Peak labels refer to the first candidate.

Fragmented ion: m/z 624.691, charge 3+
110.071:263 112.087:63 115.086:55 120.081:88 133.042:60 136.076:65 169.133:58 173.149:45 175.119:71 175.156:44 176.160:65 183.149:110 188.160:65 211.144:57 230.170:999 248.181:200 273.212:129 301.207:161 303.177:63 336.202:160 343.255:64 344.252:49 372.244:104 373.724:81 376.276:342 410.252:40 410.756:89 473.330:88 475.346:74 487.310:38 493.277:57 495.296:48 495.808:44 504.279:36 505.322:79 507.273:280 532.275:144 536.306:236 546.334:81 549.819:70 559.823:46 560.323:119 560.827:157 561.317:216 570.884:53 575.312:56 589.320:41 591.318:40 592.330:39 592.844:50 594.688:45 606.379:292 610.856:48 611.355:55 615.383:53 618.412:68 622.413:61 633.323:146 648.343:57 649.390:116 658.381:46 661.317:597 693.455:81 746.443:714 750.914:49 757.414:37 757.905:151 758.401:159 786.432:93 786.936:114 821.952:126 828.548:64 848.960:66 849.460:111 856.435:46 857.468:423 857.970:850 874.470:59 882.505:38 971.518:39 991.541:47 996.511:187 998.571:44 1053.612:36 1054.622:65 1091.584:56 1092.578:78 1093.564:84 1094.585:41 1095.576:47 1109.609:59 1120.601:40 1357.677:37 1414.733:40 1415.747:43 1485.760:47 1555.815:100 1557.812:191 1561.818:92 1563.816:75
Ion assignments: y1 (376.276) | y2 (536.306) | y3 (649.390) | y4 (746.443) | y4++ (373.724) | y8++ (606.379) | y10++ (750.914) | y11++ (786.432) | b1 (301.207) | b2 (372.244) | b3 (532.275) | b4 (661.317) | b7++ (507.273) | b7-NH3 (996.511) | a1 (273.212) | a2 (344.252) | a3 (504.279) | a4 (633.323) | imm. R-NH3 (112.087) | imm. C(cam) (133.042) | cleaved tag (230.170) | y11++ iso1 (786.936)
Top hit: [TMT6plex]-AAC[Carbamidomethyl]EPVRIPLC[Carbamidomethyl]K[TMT6plex] [0.99]
Modified residues: a TMT 6/10/11-plex tag on the N-terminus, carbamidomethylation on C3, carbamidomethylation on C11 and a TMT 6/10/11-plex tag on K12 | Chemical formula: C76[13C]8H144N20[15N]2O21S2 | Monoisotopic mass: 1871.0527 Da | Cleavages seen: 9 of 11 | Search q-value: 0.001

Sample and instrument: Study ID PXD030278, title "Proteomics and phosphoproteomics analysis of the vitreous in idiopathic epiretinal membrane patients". Biological source: Homo sapiens. The proteins had been digested by trypsin. Fragmentation: HCD; instrument: Orbitrap Exploris 480.